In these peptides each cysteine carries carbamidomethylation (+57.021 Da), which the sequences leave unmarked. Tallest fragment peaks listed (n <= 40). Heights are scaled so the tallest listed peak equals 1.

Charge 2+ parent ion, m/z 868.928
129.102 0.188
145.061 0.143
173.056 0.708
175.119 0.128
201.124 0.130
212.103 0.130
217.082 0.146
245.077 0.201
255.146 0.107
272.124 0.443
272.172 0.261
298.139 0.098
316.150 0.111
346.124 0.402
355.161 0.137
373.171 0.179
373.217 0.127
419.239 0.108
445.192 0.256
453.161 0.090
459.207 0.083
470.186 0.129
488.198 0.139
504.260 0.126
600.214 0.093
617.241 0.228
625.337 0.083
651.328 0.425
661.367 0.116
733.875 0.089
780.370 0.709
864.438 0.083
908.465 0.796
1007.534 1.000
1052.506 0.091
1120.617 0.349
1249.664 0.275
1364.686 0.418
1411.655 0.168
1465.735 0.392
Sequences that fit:
1. (carb)-EVTDEIVKEFMTPR | 0.99
Modifications: carbamylation on the N-terminus | Formula: C75H121N19O26S | Theoretical neutral mass: 1735.8451 Da | Explained intensity: 88% | Source protein: Tryptophan--tRNA ligase, cytoplasmic (WARS1, P23381)
Peak annotations: y1 (175.119), y2 (272.172), y3 (373.217), y4 (504.260), y5 (651.328), y6 (780.370), y7 (908.465), y8 (1007.534), y9 (1120.617), y10 (1249.664), y10^2+ (625.337), y11 (1364.686), y12 (1465.735), b1 (173.056), b2 (272.124), b3 (373.171), b4 (488.198), b5 (617.241), y2-NH3 (255.146), b3-H2O (355.161), b4-H2O (470.186), a1 (145.061), VT internal (201.124), TD internal (217.082), DE internal (245.077), VTD-H2O internal (298.139), VTD internal (316.150), TDE internal (346.124), VTDE internal (445.192), TDEI internal (459.207)

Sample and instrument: The sample was prepared from Homo sapiens. Sample conditions: clinical group: histologically normal; time: fetal; material: ovary; extract: basic reversed-phase peptide fractionation; method: basic reversed-phase fractionation, LTQ Orbitrap Elite; fraction: 21. enzyme=trypsin. The spectra were recorded with HCD fragmentation.